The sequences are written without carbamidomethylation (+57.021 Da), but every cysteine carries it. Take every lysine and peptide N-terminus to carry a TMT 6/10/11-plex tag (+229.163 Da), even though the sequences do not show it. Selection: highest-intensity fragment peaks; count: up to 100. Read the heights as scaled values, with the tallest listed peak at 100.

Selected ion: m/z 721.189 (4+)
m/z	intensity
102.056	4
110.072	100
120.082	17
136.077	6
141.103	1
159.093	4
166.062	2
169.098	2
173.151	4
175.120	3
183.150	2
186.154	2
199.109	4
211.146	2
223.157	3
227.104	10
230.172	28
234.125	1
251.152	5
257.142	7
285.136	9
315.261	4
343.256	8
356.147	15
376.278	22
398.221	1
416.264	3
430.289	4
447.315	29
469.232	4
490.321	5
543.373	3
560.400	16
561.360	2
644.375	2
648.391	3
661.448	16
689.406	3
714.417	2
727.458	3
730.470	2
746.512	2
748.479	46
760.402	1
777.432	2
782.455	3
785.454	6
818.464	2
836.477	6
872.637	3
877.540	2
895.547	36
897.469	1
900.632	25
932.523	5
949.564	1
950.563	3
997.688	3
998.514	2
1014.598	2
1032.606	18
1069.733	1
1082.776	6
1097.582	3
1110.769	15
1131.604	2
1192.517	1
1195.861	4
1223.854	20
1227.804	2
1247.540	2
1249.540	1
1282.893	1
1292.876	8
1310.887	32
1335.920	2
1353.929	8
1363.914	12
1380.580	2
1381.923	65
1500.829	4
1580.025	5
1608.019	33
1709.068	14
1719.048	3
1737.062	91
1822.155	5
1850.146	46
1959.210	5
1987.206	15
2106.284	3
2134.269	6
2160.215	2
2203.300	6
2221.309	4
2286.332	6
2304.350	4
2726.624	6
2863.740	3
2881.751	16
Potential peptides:
#1 ISIKPLLSAPEELHFSTLAK, 99%
Modified residues: only the fixed ones; Theoretical neutral mass: 2880.7297 Da; Explained intensity: 89%; Bonds covered: 18 of 19; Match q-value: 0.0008; Taxon: Cupriavidus necator; Observed mass: 2880.727 Da; Order not shown by the fragments: P10-E11
Peak identities: E immonium 102.056, H immonium 110.072, F immonium 120.082, internal AP-CO 141.103, internal AP 169.098, internal PL-CO 183.150, internal PE-CO 199.109, internal PL 211.146, internal LH-CO 223.157, internal PE 227.104, whole tag 230.172, internal LH 251.152, internal HF-CO 257.142, internal HF 285.136, a1 315.261, b1 343.256, internal PEE 356.147, y1 376.278, internal LHF 398.221, b2 430.289, y2 447.315, internal PEEL 469.232, b3 543.373, y3 560.400, y4 661.448, y5-H2O 730.470, y5 748.479, y12-H2O++ 777.432, a4 872.637, y6-H2O 877.540, y6 895.547, b4 900.632, b5 997.688, y7-H2O 1014.598, y7 1032.606, a6 1082.776, b6 1110.769, a7 1195.861, b7 1223.854, a8 1282.893, b8-H2O 1292.876, b8 1310.887, a9 1353.929, b9-H2O 1363.914, b9 1381.923, y11 1500.829, a11 1580.025, b11 1608.019, a12 1709.068, b12-H2O 1719.048, b12 1737.062, a13 1822.155, b13 1850.146, a14 1959.210, b14 1987.206, a15 2106.284, b15 2134.269, b16-H2O 2203.300, b16 2221.309, b17-H2O 2304.350, parent 2881.751

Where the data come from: This sample is of Cupriavidus necator H16 origin. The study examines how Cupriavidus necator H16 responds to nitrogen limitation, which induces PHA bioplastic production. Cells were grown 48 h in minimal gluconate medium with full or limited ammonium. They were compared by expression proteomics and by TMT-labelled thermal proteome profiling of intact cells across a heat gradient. The sample: strain: H16; material: cells. The sample was digested using trypsin. Acquisition was done on Q Exactive. Where isotope peaks gave a fragment's charge, it was converted to its singly charged m/z.